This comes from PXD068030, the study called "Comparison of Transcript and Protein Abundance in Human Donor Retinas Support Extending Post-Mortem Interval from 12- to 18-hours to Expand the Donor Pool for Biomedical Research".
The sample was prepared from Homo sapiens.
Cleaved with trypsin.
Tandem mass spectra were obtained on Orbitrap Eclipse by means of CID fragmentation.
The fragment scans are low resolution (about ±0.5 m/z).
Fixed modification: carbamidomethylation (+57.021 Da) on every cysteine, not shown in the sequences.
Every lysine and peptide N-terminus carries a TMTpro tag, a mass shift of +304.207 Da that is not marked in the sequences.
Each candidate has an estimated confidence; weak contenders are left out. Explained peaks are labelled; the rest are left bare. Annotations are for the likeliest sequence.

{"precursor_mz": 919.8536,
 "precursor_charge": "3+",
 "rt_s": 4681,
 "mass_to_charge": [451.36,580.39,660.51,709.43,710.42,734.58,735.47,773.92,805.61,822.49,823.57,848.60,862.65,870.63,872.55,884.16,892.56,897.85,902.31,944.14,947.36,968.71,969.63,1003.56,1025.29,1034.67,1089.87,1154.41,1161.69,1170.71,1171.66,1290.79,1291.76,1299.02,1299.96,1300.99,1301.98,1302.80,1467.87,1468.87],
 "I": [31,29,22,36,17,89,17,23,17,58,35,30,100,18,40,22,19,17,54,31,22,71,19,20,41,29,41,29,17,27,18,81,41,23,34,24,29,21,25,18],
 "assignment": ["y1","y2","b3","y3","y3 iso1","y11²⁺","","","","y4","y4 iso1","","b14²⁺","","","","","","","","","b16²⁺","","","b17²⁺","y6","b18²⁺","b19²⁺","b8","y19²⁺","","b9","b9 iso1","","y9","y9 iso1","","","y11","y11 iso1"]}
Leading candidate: ILETGETLEPAGAHLVLEEK (very high)
PTMs: only the fixed ones
Monoisotopic mass: 2756.5457 Da
Matched intensity: 67%
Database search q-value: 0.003
Protein's organism: Homo sapiens
Termini: one end was not made by the enzyme
Stretches of unproven order: L2-E3, T4-L8, P10-A11, G12-H14, L15-V16